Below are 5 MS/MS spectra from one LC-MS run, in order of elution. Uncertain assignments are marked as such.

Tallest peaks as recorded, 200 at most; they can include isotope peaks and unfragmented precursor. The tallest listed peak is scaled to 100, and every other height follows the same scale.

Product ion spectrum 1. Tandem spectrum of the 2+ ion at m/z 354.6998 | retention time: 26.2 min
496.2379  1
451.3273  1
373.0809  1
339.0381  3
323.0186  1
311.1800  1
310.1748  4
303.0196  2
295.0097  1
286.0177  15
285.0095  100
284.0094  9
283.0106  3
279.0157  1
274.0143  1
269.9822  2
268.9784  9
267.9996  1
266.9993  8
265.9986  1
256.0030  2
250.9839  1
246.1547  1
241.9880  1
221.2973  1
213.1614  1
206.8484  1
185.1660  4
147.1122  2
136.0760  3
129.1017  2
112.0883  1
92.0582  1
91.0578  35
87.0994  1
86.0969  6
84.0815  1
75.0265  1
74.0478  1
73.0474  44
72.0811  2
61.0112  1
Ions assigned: nothing assigned
Putative peptide: not identified

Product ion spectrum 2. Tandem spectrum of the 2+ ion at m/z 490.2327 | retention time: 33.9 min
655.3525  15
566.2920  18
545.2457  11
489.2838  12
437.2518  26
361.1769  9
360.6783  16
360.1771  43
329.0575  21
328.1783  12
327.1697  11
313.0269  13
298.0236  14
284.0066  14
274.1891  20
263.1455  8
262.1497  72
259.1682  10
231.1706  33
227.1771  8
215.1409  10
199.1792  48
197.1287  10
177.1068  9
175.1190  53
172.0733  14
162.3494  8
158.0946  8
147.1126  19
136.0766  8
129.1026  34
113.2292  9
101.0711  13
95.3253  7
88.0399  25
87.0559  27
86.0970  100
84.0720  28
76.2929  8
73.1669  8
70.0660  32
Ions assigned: [(175.12, "y1 +R"), (274.19, "y2 +V"), (437.25, "y3 +Y"), (566.29, "y4 +E"), (172.07, "b2 +NG"), (158.09, "y1-NH3"), (87.06, "a1"), (101.07, "Q immonium"), (136.08, "Y immonium")]
Putative peptide: NGNQEYVR (prob. 85%)
Modified residues: none
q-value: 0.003

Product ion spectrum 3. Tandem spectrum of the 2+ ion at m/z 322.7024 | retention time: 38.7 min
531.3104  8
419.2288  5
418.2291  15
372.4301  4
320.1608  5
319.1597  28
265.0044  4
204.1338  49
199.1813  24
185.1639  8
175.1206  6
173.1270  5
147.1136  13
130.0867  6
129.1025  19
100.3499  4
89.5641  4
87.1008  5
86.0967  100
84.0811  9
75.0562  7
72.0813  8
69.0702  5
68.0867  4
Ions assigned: nothing assigned
Putative peptide: unknown

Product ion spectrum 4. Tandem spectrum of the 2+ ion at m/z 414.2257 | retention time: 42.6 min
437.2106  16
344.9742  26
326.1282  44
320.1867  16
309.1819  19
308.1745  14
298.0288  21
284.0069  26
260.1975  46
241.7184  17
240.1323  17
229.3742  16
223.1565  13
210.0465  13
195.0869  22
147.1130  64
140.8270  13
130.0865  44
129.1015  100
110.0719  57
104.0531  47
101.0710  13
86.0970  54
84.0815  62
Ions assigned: nothing assigned
Putative peptide: unknown

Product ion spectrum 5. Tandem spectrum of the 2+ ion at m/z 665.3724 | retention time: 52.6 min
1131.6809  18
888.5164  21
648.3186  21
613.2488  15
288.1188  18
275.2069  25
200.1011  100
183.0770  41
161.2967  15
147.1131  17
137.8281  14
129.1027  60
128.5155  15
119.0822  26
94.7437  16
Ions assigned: [(147.11, "y1 +K"), (275.21, "y2 +K"), (888.52, "y8"), (200.10, "b2 +AQ"), (129.10, "y1-H2O"), (183.08, "b2-NH3"), (288.12, "internal-SAE")]
Putative peptide: AQLENVSAELKK (prob. 90%)
Modified residues: none
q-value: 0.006

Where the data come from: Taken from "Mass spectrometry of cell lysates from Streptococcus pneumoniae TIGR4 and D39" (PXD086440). Organisms in this study: Streptococcus pneumoniae TIGR4 and Streptococcus pneumoniae D39. Cell lysates of Streptococcus pneumoniae strains TIGR4, a TIGR4 prp deletion mutant and D39 were fractionated by size-exclusion chromatography to identify an unknown protease. Protein bands from SDS-PAGE of the collected fractions were excised and identified by LC-MS/MS. Proteins were subjected to digestion with trypsin. The peptides were measured on Q Exactive HF.